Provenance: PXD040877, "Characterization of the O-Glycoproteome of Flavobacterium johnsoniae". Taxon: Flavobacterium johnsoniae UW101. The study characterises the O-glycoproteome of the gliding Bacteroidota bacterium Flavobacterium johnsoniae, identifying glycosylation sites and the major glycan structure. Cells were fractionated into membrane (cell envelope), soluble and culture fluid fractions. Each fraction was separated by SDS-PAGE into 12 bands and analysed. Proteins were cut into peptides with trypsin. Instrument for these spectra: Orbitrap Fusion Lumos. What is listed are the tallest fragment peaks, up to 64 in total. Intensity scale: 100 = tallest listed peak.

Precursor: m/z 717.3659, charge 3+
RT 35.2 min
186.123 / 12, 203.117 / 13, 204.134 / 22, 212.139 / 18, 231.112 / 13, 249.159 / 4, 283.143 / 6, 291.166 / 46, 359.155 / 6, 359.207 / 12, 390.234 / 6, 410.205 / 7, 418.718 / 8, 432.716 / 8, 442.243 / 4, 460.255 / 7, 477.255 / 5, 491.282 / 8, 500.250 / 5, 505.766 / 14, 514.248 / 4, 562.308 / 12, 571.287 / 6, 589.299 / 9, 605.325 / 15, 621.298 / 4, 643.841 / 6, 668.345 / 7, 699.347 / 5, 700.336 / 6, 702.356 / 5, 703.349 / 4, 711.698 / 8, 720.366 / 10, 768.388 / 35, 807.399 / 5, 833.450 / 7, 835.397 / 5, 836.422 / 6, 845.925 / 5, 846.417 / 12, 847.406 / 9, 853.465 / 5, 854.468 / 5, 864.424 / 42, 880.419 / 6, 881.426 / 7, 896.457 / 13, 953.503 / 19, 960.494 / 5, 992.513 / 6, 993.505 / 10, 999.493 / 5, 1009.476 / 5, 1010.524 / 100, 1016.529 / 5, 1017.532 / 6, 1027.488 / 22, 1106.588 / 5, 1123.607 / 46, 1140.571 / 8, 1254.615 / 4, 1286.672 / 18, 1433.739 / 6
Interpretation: [+26.0157]-FGKTEQFYLGGKYNTVSGK
Probability: 85%
Not ruled out: none found
Modifications: an acetaldehyde adduct on the N-terminus; Source protein: Porin (Fjoh_1779, A5FJ03); Residues: 394-412; Organism: Flavobacterium johnsoniae
Peak labels: 186.12: y2-H2O, 203.12: a2, 204.13: y2, 231.11: b2, 291.17: y3, 359.16: int(TEQ), 359.21: b3, 390.23: y4, 432.72: b7 2+, 442.24: b4-H2O, 460.26: b4, 477.26: y9 2+, 491.28: y5, 505.77: y10 2+, 514.25: b8 2+, 562.31: y11 2+, 571.29: b5-H2O, 589.30: b5, 605.33: y6, 643.84: y12 2+, 699.35: b6-H2O, 711.70: prec-NH3 3+, 768.39: y7, 845.93: y15 2+, 846.42: b7-H2O, 847.41: b7-NH3, 864.42: b7, 953.50: y9, 960.49: y17 2+, 992.51: y10-H2O, 993.51: y10-NH3, 999.49: a8, 1009.48: b8-H2O, 1010.52: y10, 1027.49: b8, 1106.59: y11-NH3, 1123.61: y11, 1140.57: b9, 1254.62: b11, 1286.67: y12, 1433.74: y13